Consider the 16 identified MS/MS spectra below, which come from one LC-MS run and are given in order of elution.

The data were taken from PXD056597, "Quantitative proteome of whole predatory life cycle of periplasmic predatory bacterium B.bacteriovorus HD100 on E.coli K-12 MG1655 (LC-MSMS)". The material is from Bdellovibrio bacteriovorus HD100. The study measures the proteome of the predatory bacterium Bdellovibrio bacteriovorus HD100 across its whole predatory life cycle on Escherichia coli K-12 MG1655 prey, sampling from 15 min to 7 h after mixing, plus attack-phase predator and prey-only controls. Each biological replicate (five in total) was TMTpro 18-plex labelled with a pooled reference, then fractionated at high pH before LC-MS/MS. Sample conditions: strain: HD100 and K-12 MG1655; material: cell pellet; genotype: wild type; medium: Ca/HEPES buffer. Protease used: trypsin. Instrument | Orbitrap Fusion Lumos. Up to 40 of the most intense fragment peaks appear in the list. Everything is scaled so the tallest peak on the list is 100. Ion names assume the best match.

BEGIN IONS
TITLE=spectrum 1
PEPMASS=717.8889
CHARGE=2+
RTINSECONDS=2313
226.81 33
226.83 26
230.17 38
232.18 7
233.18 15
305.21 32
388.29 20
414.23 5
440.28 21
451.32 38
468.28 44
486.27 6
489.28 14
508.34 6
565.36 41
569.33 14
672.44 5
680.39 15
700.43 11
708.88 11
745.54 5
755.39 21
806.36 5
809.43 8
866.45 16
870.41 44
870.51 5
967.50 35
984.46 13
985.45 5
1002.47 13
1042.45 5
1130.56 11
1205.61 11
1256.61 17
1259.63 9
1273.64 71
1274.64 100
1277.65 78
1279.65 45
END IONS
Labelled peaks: whole tag = 305.21, a1 = 440.28, y1 = 451.32, b1 = 468.28, y2 = 565.36, b2 = 569.33, y3 = 680.39, parent-H2O++ = 708.88, b4 = 755.39, y4 = 809.43, y5 = 866.45, b5 = 870.41, y6 = 967.50, b6 = 984.46
Putative IDs:
1. (+304.21)-YTGEDNK(+304.21) [0.99]

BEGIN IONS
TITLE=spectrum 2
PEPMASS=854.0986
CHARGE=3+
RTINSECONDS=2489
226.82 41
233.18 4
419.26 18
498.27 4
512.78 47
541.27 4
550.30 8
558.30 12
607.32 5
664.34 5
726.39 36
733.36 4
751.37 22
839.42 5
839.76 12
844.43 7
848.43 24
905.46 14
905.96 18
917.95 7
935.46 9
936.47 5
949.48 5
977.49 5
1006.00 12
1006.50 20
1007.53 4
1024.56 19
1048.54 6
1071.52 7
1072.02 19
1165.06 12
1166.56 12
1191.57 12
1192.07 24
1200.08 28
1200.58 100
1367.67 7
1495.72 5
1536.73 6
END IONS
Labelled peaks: b1 = 419.26, y11++ = 512.78, y6-NH3 = 541.27, b2 = 550.30, y6 = 558.30, b3 = 607.32, b4 = 664.34, y8 = 726.39, b5-H2O = 733.36, b5 = 751.37, b6 = 848.43, y19++ = 905.46, y19++ iso1 = 905.96, b16++ = 917.95, b7 = 935.46, y21++ = 977.49, y22++ = 1006.00, y22++ iso1 = 1006.50, y11-NH3 = 1007.53, y11 = 1024.56, b8 = 1048.54, y23++ = 1071.52, y15-NH3 = 1367.67, y16-NH3 = 1495.72, b13 = 1536.73
Putative IDs:
1. (+304.21)-NMGGSPSIQSGTDAARPAPGTAGR [0.99]

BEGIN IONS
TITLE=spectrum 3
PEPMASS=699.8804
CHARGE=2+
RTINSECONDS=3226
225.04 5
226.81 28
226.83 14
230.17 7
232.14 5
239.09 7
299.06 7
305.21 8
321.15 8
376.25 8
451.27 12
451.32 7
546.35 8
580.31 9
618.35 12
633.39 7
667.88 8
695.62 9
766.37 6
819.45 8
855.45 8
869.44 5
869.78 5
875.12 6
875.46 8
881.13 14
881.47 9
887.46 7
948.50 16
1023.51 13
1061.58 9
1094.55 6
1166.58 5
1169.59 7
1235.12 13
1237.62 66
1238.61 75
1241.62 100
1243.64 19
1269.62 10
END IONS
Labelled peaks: whole tag = 305.21, y2-NH3 = 321.15, b1 = 376.25, y3 = 451.27, b3 = 546.35, y4 = 580.31, b4 = 633.39, y6 = 766.37, b6 = 819.45, b7 = 948.50, y9 = 1023.51, b8 = 1061.58
Putative IDs:
1. (+304.21)-AGLSGEELYR [0.99]

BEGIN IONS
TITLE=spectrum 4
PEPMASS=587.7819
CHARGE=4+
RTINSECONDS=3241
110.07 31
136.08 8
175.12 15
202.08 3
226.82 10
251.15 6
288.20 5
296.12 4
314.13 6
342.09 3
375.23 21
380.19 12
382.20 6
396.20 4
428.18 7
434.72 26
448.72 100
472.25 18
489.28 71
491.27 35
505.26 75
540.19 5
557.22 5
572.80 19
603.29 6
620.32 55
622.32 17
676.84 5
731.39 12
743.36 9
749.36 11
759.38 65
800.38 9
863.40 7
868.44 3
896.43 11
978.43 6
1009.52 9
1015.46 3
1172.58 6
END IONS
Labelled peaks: immonium H = 110.07, immonium Y = 136.08, y1 = 175.12, int. NS = 202.08, int. HL = 251.15, y2 = 288.20, int. PTD-H2O = 296.12, int. PTD = 314.13, y3 = 375.23, b4++ = 380.19, int. PTDN = 428.18, b5++ = 448.72, y4-NH3 = 472.25, y4 = 489.28, b2 = 491.27, b6++ = 505.26, int. PTDNE = 557.22, y5-NH3 = 603.29, y5 = 620.32, b3 = 622.32, b9-H2O++ = 676.84, a4 = 731.39, b10++ = 743.36, y6 = 749.36, b4 = 759.38, b11++ = 800.38, y7 = 863.40, a5 = 868.44, b5 = 896.43, y8 = 978.43, b6 = 1009.52, b7 = 1172.58
Putative IDs:
1. (+304.21)-ADMHHLYPTDNEMNSIR [0.99]

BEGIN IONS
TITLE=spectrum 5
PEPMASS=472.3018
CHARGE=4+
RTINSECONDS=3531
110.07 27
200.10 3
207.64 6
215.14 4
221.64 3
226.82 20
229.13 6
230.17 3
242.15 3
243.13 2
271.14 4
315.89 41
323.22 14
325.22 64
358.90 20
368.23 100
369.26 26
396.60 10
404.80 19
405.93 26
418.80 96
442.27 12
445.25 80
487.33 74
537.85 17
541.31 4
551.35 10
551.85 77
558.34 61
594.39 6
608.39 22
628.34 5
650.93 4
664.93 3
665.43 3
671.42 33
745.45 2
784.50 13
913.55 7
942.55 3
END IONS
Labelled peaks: immonium H = 110.07, int. GAA = 200.10, int. EL-CO = 215.14, y2-NH3 = 229.13, int. LGA = 242.15, int. EL = 243.13, int. GAAA = 271.14, b3+++ = 325.22, b4+++ = 368.23, b1++ = 369.26, b5+++ = 405.93, b2++ = 418.80, y5 = 445.25, b3++ = 487.33, y6-NH3 = 541.31, b4++ = 551.85, y6 = 558.34, b5++ = 608.39, b6++ = 664.93, b6++ iso1 = 665.43, y7 = 671.42, y8 = 784.50, y9 = 913.55
Putative IDs:
1. (+304.21)-K(+304.21)VHELLLGAAAR [0.99]

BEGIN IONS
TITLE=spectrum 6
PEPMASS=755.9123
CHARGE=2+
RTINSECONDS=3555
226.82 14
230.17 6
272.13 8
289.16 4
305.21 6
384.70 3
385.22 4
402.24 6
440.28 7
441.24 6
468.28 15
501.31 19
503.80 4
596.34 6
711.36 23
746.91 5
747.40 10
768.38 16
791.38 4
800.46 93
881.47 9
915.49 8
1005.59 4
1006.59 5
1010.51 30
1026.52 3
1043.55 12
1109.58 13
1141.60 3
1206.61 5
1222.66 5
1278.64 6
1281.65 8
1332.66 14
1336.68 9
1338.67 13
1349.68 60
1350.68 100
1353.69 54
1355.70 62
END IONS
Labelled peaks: y2-NH3 = 272.13, y2 = 289.16, whole tag = 305.21, y3-NH3 = 385.22, y3 = 402.24, a1 = 440.28, b1 = 468.28, y4 = 501.31, b2 = 596.34, b3 = 711.36, parent-H2O++ = 746.91, parent-NH3++ = 747.40, b4 = 768.38, y7 = 800.46, b5 = 881.47, y8 = 915.49, b6 = 1010.51, y9-NH3 = 1026.52, y9 = 1043.55, b7 = 1109.58, b8 = 1222.66
Putative IDs:
1. (+304.21)-YQDGLEVINR [0.99]

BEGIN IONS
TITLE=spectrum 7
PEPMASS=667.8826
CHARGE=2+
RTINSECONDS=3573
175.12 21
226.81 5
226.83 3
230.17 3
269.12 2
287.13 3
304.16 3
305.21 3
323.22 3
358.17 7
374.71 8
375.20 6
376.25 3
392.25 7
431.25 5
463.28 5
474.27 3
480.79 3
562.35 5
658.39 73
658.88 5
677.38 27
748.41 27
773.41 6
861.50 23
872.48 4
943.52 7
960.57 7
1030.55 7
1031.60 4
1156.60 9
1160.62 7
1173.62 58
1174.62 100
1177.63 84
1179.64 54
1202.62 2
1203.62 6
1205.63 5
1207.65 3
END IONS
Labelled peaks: y1 = 175.12, y2-NH3 = 287.13, y2 = 304.16, whole tag = 305.21, y3-NH3 = 358.17, y3 = 375.20, b1 = 392.25, b2 = 463.28, y4 = 474.27, b3 = 562.35, y6 = 658.39, parent-H2O++ = 658.88, b4 = 677.38, b5 = 748.41, y7 = 773.41, b6 = 861.50, y8 = 872.48, y9 = 943.52, b7 = 960.57, b8 = 1031.60
Putative IDs:
1. (+304.21)-SAVDALVAER [0.99]

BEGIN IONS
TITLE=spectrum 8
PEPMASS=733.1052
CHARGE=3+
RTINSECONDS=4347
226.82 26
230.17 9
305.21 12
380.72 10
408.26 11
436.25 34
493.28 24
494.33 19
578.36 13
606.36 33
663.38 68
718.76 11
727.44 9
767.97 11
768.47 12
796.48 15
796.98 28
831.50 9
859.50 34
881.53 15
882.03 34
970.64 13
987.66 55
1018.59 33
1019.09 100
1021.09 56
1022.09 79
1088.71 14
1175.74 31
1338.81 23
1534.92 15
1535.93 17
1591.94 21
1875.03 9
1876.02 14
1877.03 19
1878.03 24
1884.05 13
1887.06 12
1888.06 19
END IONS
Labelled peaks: whole tag = 305.21, a1 = 408.26, b1 = 436.25, b2 = 493.28, y6++ = 494.33, a3 = 578.36, b3 = 606.36, b4 = 663.38, parent-NH3+++ = 727.44, y11++ = 767.97, y11++ iso1 = 768.47, y12++ = 796.48, y12++ iso1 = 796.98, b6 = 859.50, y14++ = 881.53, y6-NH3 = 970.64, y6 = 987.66, y7 = 1088.71, y8 = 1175.74, y9 = 1338.81, y11 = 1534.92, y11 iso1 = 1535.93, y12 = 1591.94
Putative IDs:
1. (+304.21)-MGLGPVYSTPVALK(+304.21)R [0.99]

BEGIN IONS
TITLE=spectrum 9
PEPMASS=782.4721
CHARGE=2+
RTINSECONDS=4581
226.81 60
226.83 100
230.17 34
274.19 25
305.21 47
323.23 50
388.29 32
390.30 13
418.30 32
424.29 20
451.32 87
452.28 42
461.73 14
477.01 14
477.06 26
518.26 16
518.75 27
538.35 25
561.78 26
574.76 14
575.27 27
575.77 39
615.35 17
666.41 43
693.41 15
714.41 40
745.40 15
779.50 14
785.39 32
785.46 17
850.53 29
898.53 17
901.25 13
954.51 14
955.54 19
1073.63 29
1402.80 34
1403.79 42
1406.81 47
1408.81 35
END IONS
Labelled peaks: whole tag = 305.21, a1 = 424.29, y1 = 451.32, b1 = 452.28, y2 = 538.35, b2 = 615.35, y4 = 666.41, b3 = 714.41, y5 = 779.50, y6 = 850.53, b5 = 898.53, b6 = 955.54
Putative IDs:
1. (+304.21)-FYVALGASK(+304.21) [0.99]

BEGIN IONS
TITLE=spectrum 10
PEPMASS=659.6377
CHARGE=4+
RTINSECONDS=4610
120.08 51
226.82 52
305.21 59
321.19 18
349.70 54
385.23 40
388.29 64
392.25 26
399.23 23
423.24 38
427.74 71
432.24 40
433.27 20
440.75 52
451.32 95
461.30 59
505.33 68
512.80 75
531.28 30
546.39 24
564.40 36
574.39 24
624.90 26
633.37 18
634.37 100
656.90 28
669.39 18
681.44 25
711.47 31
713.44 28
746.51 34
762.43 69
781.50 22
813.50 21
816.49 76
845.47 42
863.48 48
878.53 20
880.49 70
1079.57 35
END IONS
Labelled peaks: immonium F = 120.08, whole tag = 305.21, b1 = 392.25, y5++ = 440.75, y1 = 451.32, b2 = 505.33, int. IK(+304.21) = 546.39, y6-CH4SO++ = 624.90, b3 = 634.37, y6++ = 656.90, y3 = 669.39, y7-CH4SO++ = 681.44, y7++ = 713.44, int. SIIK(+304.21) = 746.51, b4 = 762.43, y9-CH4SO++ = 781.50, y9++ = 813.50, y5-CH4SO = 816.49, b5-H2O = 845.47, b5 = 863.48, b10++ = 878.53, y5 = 880.49, b7-H2O = 1079.57
Putative IDs:
1. (+304.21)-SIEQTFSIIK(+304.21)PNAM(+15.99)K(+304.21) [0.99]

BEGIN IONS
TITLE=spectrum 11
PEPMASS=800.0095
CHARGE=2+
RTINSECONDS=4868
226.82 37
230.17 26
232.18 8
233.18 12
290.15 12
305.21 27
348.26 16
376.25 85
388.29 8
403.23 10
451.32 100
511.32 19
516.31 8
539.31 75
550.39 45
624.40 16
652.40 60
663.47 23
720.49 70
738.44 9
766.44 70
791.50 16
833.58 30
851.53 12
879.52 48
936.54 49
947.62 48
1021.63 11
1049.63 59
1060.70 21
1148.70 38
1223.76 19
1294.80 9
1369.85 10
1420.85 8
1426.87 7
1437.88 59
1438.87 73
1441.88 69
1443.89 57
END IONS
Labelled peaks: whole tag = 305.21, a1 = 348.26, b1 = 376.25, y1 = 451.32, a2 = 511.32, b2 = 539.31, y2 = 550.39, a3 = 624.40, b3 = 652.40, y3 = 663.47, y4 = 720.49, a4 = 738.44, b4 = 766.44, parent-NH3++ = 791.50, y5 = 833.58, a5 = 851.53, b5 = 879.52, b6 = 936.54, y6 = 947.62, a7 = 1021.63, b7 = 1049.63, y7 = 1060.70, b8 = 1148.70, y8 = 1223.76
Putative IDs:
1. (+304.21)-AYINLGLVK(+304.21) [0.99]

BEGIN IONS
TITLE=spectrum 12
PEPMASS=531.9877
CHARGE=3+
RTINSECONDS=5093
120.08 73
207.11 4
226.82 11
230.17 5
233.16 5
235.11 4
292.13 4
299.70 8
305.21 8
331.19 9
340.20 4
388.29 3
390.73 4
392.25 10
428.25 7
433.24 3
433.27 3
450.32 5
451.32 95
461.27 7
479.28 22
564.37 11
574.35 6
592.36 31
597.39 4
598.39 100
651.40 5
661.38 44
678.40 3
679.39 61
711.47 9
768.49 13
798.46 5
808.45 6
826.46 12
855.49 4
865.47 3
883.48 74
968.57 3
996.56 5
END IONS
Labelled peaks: immonium F = 120.08, int. SF-CO = 207.11, int. SF = 235.11, int. SFG = 292.13, y2++ = 299.70, whole tag = 305.21, b1 = 392.25, y1 = 451.32, b2-H2O = 461.27, b2 = 479.28, a3 = 564.37, b3-H2O = 574.35, b3 = 592.36, y2 = 598.39, a4 = 651.40, b4-H2O = 661.38, b4 = 679.39, y3 = 711.47, y4 = 768.49, a5 = 798.46, b5-H2O = 808.45, b5 = 826.46, a6 = 855.49, b6-H2O = 865.47, b6 = 883.48, a7 = 968.57, b7 = 996.56
Putative IDs:
1. (+304.21)-SSLSFGLFK(+304.21) [0.99]

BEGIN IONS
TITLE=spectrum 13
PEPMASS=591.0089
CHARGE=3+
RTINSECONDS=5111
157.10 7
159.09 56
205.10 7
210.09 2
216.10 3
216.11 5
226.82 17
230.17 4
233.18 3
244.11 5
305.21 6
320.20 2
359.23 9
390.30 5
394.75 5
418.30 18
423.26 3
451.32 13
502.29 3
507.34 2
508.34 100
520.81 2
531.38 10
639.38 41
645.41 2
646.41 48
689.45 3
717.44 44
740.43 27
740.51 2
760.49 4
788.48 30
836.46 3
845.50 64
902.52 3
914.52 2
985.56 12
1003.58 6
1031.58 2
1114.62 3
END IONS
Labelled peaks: immonium W = 159.09, int. GW-CO = 216.11, int. GW = 244.11, whole tag = 305.21, y3++ = 320.20, a1 = 390.30, b1 = 418.30, y1 = 451.32, y2 = 508.34, b2 = 531.38, y3 = 639.38, b3 = 646.41, a4 = 689.45, b4 = 717.44, y4 = 740.43, a5 = 760.49, b5 = 788.48, b6 = 845.50, b7 = 1031.58, b8-H2O = 1114.62
Putative IDs:
1. (+304.21)-LLDAAGWTMGK(+304.21) [0.99]

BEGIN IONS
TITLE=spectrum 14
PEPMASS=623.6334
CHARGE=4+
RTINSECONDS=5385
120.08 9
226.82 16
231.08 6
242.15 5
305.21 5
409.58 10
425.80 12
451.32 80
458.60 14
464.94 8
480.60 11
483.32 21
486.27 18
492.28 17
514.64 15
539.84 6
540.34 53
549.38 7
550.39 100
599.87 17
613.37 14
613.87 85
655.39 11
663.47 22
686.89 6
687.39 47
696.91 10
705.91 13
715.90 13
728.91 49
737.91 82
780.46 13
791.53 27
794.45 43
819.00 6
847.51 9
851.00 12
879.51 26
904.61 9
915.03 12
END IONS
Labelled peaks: immonium F = 120.08, int. LGA = 242.15, whole tag = 305.21, b2++ = 425.80, y1 = 451.32, b3++ = 483.32, b4++ = 540.34, y2 = 550.39, b5++ = 613.87, y3 = 663.47, b6++ = 687.39, b7-H2O++ = 728.91, b7++ = 737.91, y5 = 791.53, b8++ = 794.45, b9++ = 851.00, b10++ = 879.51, y6 = 904.61, b11++ = 915.03
Putative IDs:
1. (+304.21)-LK(+304.21)DNFM(+15.99)TLLGAIVK(+304.21) [0.99]

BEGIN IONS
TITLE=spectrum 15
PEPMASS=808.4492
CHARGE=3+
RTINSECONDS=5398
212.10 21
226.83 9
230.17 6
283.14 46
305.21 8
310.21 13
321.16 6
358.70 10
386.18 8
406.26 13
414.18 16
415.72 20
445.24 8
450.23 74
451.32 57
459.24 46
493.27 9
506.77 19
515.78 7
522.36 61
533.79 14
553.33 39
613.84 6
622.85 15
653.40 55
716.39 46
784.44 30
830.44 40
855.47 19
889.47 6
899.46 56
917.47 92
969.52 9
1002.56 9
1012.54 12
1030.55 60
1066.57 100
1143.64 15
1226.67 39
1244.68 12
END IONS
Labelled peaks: int. PN = 212.10, int. PNA = 283.14, whole tag = 305.21, b1 = 406.26, int. PNAM = 414.18, y1 = 451.32, y2 = 522.36, y7++ = 533.79, b2 = 553.33, y3 = 653.40, b3 = 716.39, y4 = 784.44, b4 = 830.44, y5 = 855.47, a5 = 889.47, b5-H2O = 899.46, b5 = 917.47, y6 = 969.52, a6 = 1002.56, b6-H2O = 1012.54, b6 = 1030.55, y7 = 1066.57, b7 = 1143.64, b8-H2O = 1226.67, b8 = 1244.68
Putative IDs:
1. (+304.21)-TFYNSLITIPNAMMAK(+304.21) [0.99]

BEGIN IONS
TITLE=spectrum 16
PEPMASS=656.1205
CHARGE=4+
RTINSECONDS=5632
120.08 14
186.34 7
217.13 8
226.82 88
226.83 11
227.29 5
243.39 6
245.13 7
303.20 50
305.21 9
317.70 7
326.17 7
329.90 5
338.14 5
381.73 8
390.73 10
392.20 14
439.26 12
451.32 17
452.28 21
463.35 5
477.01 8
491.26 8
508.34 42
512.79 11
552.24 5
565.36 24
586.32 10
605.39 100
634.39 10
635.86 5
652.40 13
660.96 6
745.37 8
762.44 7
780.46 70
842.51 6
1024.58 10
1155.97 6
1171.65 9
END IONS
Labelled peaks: immonium F = 120.08, int. PF-CO = 217.13, int. PF = 245.13, y3++ = 303.20, whole tag = 305.21, int. PFF = 392.20, y1 = 451.32, b1 = 452.28, int. PFFV = 491.26, y2 = 508.34, b2 = 565.36, y3 = 605.39, b3-H2O = 634.39, b3 = 652.40, b4-H2O = 762.44, b4 = 780.46, b6 = 1024.58, b7 = 1171.65
Putative IDs:
1. (+304.21)-FLSQPFFVAEQFTGLPGK(+304.21) [0.99]